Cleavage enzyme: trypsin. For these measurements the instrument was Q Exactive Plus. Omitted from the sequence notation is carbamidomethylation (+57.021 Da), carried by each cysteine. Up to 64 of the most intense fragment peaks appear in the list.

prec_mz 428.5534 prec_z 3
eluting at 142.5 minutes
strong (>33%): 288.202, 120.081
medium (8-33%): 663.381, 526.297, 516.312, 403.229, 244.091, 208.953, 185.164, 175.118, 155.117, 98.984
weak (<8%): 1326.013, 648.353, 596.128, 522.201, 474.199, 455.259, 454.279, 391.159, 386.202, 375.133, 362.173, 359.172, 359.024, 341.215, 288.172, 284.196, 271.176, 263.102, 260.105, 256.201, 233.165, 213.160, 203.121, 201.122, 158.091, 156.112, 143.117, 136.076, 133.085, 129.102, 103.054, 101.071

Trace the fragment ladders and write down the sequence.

A precursor at m/z 428.5534 with charge 3+ means a neutral mass of 1282.638 Da.

y ions in order from the C-terminus, measured from water plus a proton (19.018):
y1 175.118: +156.100 = R
y2 288.202: +113.084 = L/I
y3 403.229: +115.027 = D
y4 516.312: +113.083 = L/I
y5 663.381: +147.069 = F
MH+ exceeds the last y ion by 620.26, corresponding to an unresolved gap

Series: b; read from: N-terminus; start: a proton (1.007):
b? 359.172: +358.165 = an unresolved gap
b? 474.199: +115.027 = D

b 474.199 plus y 663.381 differs from the neutral mass plus two protons by 147.07 = F

What the steps support is [gap 358.165]DFFLDLR; they leave the rest open. Read L as L or I.

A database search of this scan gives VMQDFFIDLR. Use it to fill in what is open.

VMQ weighs 358.167, for the gap of 358.165.
Whole peptide: calculated 1282.638 Da, measured 1282.638.

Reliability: 0.99
Labelled peaks:
m/z 175.12: y1
m/z 288.20: y2
m/z 403.23: y3
m/z 516.31: y4
m/z 663.38: y5
m/z 359.17: b3
m/z 474.20: b4
m/z 158.09: y1-NH3
m/z 271.18: y2-NH3
m/z 386.20: y3-NH3
m/z 203.12: a2
m/z 244.09: int. QD
m/z 260.11: int. MQ
m/z 263.10: int. DF
m/z 375.13: int. MQD
m/z 391.16: int. QDF
m/z 522.20: int. MQDF
m/z 101.07: imm Q
m/z 120.08: imm F